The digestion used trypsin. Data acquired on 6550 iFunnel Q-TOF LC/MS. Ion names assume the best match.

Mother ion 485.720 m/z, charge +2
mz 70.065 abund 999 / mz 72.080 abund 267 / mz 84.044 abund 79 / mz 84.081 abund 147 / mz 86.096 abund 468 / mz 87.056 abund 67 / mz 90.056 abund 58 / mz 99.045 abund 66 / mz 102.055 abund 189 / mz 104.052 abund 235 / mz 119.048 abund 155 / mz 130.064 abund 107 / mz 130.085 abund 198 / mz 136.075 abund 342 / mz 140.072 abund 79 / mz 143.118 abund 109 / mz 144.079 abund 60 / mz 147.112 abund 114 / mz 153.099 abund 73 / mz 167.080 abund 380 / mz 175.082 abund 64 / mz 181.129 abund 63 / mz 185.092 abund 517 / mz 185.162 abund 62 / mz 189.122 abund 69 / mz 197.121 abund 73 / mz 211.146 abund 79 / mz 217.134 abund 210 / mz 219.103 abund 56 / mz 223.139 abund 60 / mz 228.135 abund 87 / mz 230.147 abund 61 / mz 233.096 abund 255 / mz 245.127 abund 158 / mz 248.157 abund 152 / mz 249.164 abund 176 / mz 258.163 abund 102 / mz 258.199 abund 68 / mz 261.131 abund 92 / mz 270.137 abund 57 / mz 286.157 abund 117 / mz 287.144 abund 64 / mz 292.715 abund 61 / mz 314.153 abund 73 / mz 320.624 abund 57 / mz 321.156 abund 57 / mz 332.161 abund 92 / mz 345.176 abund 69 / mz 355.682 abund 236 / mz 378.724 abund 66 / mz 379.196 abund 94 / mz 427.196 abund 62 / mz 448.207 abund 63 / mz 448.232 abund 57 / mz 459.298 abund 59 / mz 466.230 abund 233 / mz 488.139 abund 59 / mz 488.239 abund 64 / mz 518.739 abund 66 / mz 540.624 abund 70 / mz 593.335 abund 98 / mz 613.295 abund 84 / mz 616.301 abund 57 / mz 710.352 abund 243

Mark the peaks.
147.112 y(1) +K
248.157 y(2) +T
379.196 y(3) +M
466.230 y(4) +S
613.295 y(5) +F
710.352 y(6) +P
355.682 y(6)²⁺
130.085 y(1)-NH3
230.147 y(2)-H2O
102.055 a(1)
233.096 a(2)
332.161 PFS internal
70.065 P immonium
84.044 E-H2O immonium
84.081 K-NH3 immonium
104.052 M immonium

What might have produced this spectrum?
EMPFSMTK
Reliability: 0.90
Not ruled out: none in contention

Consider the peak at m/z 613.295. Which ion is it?
The ion y(5) accounts for m/z 613.295: the last 5 residues (FSMTK), charge 1+.